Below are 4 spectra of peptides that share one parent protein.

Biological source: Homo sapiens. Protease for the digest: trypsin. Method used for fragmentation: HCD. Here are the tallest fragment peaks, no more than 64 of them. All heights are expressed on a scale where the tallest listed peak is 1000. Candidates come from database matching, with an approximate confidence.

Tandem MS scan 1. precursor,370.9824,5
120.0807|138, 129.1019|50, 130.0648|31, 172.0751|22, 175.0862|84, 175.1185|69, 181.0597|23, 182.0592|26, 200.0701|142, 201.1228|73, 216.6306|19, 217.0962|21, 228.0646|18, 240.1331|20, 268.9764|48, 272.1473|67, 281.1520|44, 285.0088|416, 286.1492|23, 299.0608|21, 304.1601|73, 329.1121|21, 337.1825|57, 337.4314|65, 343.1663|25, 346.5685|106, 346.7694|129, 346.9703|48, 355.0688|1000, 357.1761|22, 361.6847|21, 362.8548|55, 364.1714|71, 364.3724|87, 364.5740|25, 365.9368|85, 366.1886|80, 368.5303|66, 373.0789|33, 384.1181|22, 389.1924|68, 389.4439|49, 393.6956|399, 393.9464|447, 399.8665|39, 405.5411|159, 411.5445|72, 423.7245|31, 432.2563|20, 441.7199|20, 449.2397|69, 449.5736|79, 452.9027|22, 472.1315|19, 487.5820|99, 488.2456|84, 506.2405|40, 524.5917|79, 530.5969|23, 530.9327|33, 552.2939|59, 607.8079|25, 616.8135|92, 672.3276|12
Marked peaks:
175.1185 y_1+ +R
304.1601 y_2+ +E
432.2563 y_3+ +K
216.6306 y_3++
281.1520 y_4++ +E
423.7245 y_6++ +RE
488.2456 y_7++ +E
552.2939 y_8++ +K
368.5303 y_8+++
616.8135 y_9++ +E
411.5445 y_9+++
449.2397 y_10+++ +L
487.5820 y_11+++ +D
530.5969 y_12+++ +E
286.1492 y_2-H2O+
272.1473 y_4-H2O++
672.3276 y_5-H2O+
607.8079 y_9-H2O++
120.0807 immonium F
449.5736 y_10+++ isotope
530.9327 y_12+++ isotope
Top candidate: NFEDLEKEREEKER
Confidence: confident
Not ruled out: none

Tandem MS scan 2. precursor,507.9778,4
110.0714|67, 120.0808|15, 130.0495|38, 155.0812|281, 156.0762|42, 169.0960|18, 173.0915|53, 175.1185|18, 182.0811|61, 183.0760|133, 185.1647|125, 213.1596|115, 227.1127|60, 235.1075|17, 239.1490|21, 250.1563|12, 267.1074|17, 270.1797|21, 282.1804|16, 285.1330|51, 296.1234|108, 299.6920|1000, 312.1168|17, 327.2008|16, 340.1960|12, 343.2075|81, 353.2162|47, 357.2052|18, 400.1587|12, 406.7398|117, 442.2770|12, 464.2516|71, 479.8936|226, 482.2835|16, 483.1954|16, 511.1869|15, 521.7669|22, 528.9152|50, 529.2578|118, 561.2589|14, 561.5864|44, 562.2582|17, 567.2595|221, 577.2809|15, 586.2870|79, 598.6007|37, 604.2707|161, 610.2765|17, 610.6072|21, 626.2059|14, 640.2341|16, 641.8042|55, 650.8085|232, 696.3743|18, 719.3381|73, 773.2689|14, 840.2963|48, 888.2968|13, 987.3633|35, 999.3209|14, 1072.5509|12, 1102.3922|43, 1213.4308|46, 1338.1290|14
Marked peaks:
175.1185 y_1+ +R
343.2075 y_3+ +PA
250.1563 y_4++ +R
299.6920 y_5++ +V
357.2052 y_6++ +D
406.7398 y_7++ +V
464.2516 y_8++ +D
521.7669 y_9++ +D
586.2870 y_10++ +E
650.8085 y_11++ +E
719.3381 y_12++ +H
479.8936 y_12+++
528.9152 y_13+++ +F
567.2595 y_14+++ +N[+0.9840]
610.2765 y_15+++ +E
987.3633 b_8+
1102.3922 b_9+ +D
482.2835 y_4-NH3+
696.3743 y_6-NH3+
577.2809 y_10-H2O++
641.8042 y_11-H2O++
183.0760 b_2-H2O+
312.1168 b_3-H2O+
173.0915 a_2+
169.0960 PA internal
267.1074 HE internal
285.1330 FH internal
400.1587 N[+0.9840]FH internal
110.0714 immonium H
120.0808 immonium F
610.6072 y_15+++ isotope
Top candidate: EAEN[+0.9840]FHEEDDVDVRPAR
Confidence: confident
Not ruled out: none

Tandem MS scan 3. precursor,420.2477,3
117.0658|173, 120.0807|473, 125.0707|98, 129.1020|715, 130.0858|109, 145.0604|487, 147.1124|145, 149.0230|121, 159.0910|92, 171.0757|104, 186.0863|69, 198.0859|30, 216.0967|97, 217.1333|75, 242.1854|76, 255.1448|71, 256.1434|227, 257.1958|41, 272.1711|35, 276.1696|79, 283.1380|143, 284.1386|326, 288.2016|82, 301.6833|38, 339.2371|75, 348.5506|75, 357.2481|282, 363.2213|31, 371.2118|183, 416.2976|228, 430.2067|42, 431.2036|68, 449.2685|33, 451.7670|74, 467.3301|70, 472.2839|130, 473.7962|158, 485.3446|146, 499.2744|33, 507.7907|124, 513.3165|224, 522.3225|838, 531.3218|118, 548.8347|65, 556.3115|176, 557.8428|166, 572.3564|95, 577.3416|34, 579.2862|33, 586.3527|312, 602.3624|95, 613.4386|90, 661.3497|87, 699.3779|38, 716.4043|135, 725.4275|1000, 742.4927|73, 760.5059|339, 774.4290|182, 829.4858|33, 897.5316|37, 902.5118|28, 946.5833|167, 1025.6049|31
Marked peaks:
147.1124 y_1+ +K
357.2481 y_3+ +PL
485.3446 y_4+ +K
613.4386 y_5+ +K
760.5059 y_6+ +F
946.5833 y_7+ +W
473.7962 y_7++
522.3225 y_8++ +P
348.5506 y_8+++
557.8428 y_9++ +A
586.3527 y_10++ +G
145.0604 b_2+ +SG
216.0967 b_3+ +A
129.1020 y_1-H2O+
130.0858 y_1-NH3+
242.1854 y_2-H2O+
339.2371 y_3-H2O+
467.3301 y_4-H2O+
198.0859 b_3-H2O+
117.0658 a_2+
256.1434 PW-CO internal
257.1958 KK internal
276.1696 FK internal
284.1386 PW internal
431.2036 PWF internal
120.0807 immonium F
159.0910 immonium W
Top candidate: SGAPWFKKPLK
Confidence: confident
Not ruled out: none

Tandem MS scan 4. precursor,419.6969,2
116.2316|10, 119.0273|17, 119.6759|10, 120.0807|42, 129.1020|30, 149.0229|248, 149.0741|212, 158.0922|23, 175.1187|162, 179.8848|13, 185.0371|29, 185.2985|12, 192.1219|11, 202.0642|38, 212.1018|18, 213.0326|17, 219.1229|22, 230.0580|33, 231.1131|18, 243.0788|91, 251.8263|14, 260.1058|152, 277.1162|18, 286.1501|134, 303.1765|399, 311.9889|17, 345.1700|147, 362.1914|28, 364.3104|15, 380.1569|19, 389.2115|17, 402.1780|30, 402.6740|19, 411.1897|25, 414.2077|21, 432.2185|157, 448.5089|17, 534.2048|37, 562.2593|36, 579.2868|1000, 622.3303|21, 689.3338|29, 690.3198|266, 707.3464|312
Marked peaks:
175.1187 y_1+ +R
303.1765 y_2+ +Q
432.2185 y_3+ +E
579.2868 y_4+ +F
707.3464 y_5+ +Q
260.1058 b_2+ +MQ
158.0922 y_1-NH3+
286.1501 y_2-NH3+
414.2077 y_3-H2O+
562.2593 y_4-NH3+
689.3338 y_5-H2O+
690.3198 y_5-NH3+
345.1700 y_5-H2O++
243.0788 b_2-NH3+
277.1162 FE internal
120.0807 immonium F
Top candidate: MQFEQR
Confidence: confident
Not ruled out: none

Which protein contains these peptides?
Nexilin (NEXN, Q0ZGT2).

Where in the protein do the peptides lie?
NFEDLEKEREEKER (188-201), EAENFHEEDDVDVRPAR (485-501), MQFEQR (540-545), SGAPWFKKPLK (579-589).

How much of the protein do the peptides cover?
7% of the protein: 48 of 675 residues.